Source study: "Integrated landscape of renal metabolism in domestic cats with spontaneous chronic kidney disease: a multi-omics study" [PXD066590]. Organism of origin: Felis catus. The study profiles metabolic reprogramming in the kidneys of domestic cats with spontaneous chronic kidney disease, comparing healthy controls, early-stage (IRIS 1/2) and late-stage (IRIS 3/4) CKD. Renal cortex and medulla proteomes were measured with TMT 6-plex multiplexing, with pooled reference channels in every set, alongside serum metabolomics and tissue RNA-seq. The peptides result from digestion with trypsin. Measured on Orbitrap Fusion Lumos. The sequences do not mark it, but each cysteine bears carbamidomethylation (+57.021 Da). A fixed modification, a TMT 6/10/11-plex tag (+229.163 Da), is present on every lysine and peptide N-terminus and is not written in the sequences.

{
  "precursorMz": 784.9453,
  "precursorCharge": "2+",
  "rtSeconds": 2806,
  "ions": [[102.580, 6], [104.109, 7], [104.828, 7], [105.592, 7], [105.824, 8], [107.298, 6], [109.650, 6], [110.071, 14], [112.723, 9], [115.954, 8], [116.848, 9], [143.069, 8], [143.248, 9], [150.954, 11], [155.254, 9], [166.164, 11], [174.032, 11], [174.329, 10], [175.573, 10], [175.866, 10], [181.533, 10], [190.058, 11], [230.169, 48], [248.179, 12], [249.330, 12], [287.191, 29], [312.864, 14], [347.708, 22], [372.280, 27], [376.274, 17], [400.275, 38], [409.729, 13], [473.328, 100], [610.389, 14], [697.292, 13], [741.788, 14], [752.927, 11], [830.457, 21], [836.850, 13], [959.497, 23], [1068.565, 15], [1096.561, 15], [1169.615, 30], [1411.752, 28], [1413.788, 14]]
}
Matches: {"GLPEGFEHPK": "99%"}
Share of listed intensity explained: 54%
Taxon: Felis catus
Fragment annotation: 473.33 (y2), 230.17 (cleaved tag), 400.28 (b2), 1169.62 (y8), 287.19 (b1), 372.28 (a2), 959.50 (b7), 830.46 (b6), 376.27 (y1), 1096.56 (b8), 1068.57 (a8), 610.39 (y3), 110.07 (imm. H), 697.29 (internal PEGFEH)